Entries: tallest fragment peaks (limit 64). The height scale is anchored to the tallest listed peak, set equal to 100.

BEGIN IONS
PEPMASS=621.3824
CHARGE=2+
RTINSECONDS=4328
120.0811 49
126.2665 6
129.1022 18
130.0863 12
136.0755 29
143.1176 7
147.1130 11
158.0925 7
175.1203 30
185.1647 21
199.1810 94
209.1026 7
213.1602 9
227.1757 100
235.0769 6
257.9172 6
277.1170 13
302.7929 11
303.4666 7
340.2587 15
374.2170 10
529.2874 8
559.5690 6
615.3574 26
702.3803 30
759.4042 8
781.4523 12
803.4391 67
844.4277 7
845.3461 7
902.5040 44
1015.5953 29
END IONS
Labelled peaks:
158.09 → y1-NH3
175.12 → y1
185.16 → int IV-CO
199.18 → a2
213.16 → int IV
227.18 → b2
340.26 → b3
374.22 → y4
615.36 → y7
702.38 → y8
803.44 → y9
902.50 → y10
1015.60 → y11
Best hit: IIIVTSGAIAAGR - 99%
Mods: none
Molecular formula: C55H100N16O16
Theoretical neutral mass: 1240.7503 Da
Cleavages seen: 7 of 12
From protein: Glutamate 5-kinase (proB, B4EUV0)
Protein positions: 45-57
Residues whose order the peaks leave open: G7-I9, A10-G12

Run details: The study covers Candida albicans and Proteus mirabilis HI4320. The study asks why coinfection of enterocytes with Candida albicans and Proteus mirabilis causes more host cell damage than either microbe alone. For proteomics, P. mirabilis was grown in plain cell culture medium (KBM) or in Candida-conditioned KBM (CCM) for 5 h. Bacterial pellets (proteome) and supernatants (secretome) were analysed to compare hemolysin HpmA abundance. Experimental condition: strain: HI4320; medium: KBM cell culture medium; treatment: none (unconditioned medium); time: 5 h. Digestion: trypsin. Source instrument: Q Exactive HF.